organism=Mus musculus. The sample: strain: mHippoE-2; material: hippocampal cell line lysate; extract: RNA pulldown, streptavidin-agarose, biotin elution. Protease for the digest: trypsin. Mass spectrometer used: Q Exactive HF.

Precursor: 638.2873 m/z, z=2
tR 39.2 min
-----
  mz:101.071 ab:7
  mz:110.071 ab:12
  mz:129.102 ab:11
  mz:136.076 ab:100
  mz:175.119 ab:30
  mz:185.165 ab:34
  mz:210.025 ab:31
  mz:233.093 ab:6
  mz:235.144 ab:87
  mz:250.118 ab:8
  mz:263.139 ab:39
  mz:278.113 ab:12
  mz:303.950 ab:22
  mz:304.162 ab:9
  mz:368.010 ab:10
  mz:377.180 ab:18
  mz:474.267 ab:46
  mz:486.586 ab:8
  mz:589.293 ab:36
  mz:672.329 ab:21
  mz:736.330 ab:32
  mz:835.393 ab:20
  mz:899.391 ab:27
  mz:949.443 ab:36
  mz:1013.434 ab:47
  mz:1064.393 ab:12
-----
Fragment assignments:
  136.076 imm. Y
  235.144 a2
  1013.434 y8
  474.267 y4
  263.139 b2
  949.443 y8-64
  589.293 y5
  736.330 y6
  175.119 y1
  899.391 y7
  672.329 y6-64
  835.393 y7-64
  377.180 b3
  278.113 int(YN)
  304.162 y2
  250.118 int(YN-28)
Call: VYNYM[Oxidation]N[Deamidated]AVER 0.99
PTMs: oxidation on M5 and deamidation on N6
Elemental formula: C55H82N14O19S
Monoisotopic mass: 1274.5601 Da
Matched intensity: 79%
Bond coverage: 7 of 9
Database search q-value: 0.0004
Taxon: Mus musculus
Precursor neutral mass: 1274.560 Da
Residues the ladder does not order: V1-Y2, A7-V8